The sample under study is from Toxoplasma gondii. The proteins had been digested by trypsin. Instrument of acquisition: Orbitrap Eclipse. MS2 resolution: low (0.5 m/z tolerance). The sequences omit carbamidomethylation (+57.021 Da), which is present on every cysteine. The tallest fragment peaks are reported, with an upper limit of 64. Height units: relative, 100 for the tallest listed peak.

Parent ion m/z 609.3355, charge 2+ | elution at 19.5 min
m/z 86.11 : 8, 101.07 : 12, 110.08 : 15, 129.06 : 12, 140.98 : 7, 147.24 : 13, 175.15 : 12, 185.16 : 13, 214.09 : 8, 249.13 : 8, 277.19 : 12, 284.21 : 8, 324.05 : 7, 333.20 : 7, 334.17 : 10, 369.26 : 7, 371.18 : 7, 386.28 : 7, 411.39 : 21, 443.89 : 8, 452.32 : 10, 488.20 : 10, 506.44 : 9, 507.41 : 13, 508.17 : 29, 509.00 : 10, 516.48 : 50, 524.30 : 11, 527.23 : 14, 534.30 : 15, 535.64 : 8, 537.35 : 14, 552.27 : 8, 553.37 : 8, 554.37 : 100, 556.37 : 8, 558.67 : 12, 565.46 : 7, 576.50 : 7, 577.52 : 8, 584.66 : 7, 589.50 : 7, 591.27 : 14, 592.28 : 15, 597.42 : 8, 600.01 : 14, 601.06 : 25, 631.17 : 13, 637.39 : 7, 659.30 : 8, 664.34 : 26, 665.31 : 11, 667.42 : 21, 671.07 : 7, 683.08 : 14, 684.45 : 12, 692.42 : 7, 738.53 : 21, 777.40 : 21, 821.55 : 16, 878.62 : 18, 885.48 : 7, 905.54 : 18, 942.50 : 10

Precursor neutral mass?
The expression (m/z − 1.00728) × 2 evaluates to 1216.656 Da.

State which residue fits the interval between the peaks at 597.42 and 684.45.
The residue mass of serine (S) is 87.03, which matches the gap of 87.03.

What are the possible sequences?
GEPLHSLISHK (prob. 99%)

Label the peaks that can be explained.
  86.11 L/I immonium
  110.08 H immonium
  147.24 y1
  284.21 b3 or y2
  369.26 a4
  371.18 y3
  411.39 y7++
  516.48 y9++
  534.30 b5
  597.42 y5
  667.42 y6-NH3
  684.45 y6
  821.55 y7

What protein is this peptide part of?
Uncharacterized protein (TGME49_276890, A0A125YIQ5), residues 1120 to 1130.

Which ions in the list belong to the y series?
y1, y3, y5, y6, y7 and y9.

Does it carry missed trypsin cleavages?
No site was missed.

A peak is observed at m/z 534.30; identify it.
The peak at m/z 534.30 is the ion b5, which here means the first 5 residues (GEPLH), charge 1+.